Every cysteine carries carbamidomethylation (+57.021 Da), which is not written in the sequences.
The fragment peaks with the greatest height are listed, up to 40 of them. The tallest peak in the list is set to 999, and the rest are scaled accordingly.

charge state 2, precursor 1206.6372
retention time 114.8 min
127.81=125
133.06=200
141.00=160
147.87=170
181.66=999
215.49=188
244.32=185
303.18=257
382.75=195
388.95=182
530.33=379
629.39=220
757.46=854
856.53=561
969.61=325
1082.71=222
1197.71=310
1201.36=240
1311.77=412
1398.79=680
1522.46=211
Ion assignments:
- y4, 530.33
- y5 +V, 629.39
- y7 +GA, 757.46
- y8 +V, 856.53
- y9 +L, 969.61
- y10 +L, 1082.71
- y11 +D, 1197.71
- y12 +N, 1311.77
- y13 +S, 1398.79
Peptide: LDAGQGETELSNDLLVGAVLLER (high, 90%)
Molecular formula: C103H174N28O38
Precursor mass error: +2.3 ppm
Explained intensity: 56%
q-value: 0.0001
From protein: Alpha-1,4-glucan:maltose-1-phosphate maltosyltransferase (glgE, P9WQ17)
Organism: Mycobacterium tuberculosis
Neutral mass: 2411.260 Da

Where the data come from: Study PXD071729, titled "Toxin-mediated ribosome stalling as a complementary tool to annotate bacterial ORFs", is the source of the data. Sample from Mycobacterium tuberculosis H37Rv. The proteins had been digested by trypsin. Run on Orbitrap Eclipse.